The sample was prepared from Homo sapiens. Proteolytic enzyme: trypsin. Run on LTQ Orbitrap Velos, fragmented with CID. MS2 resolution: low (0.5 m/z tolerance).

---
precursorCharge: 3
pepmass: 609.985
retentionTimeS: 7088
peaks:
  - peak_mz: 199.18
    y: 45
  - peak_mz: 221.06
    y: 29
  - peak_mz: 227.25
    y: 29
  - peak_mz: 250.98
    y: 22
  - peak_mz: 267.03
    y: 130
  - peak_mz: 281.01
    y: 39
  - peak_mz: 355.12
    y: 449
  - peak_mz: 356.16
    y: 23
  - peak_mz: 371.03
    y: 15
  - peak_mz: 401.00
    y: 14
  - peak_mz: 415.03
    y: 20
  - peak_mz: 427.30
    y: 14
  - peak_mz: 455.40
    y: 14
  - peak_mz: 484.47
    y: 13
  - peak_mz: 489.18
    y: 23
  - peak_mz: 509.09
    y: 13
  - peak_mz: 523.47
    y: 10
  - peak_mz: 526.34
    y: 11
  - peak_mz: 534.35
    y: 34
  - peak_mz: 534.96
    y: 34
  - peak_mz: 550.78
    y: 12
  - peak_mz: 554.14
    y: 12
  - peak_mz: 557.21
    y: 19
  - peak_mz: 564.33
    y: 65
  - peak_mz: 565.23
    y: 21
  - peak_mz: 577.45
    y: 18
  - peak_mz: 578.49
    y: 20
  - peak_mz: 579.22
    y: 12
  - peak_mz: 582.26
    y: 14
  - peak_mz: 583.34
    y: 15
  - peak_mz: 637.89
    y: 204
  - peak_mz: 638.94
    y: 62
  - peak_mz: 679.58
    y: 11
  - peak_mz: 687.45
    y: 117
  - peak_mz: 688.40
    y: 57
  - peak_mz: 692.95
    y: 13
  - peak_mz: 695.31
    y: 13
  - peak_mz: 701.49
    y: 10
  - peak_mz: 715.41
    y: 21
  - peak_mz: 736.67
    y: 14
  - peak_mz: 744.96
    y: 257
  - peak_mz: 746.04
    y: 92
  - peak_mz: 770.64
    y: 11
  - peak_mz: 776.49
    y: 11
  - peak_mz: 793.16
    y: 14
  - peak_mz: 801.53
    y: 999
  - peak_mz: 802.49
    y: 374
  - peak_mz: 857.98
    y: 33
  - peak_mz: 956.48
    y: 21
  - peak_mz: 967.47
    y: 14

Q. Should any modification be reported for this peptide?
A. Yes. Present: carbamidomethylation on C7 and a heavy SILAC label on R15.

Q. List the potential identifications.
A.
1. LILDVFC[Carbamidomethyl]GSQMHFVR[Label:13C(6)] 0.99

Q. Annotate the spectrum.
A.
* 637.89 = y10(2+)
* 687.45 = y11(2+)
* 744.96 = y12(2+)
* 801.53 = y13(2+)
* 857.98 = y14(2+)
* 227.25 = b2
* 199.18 = a2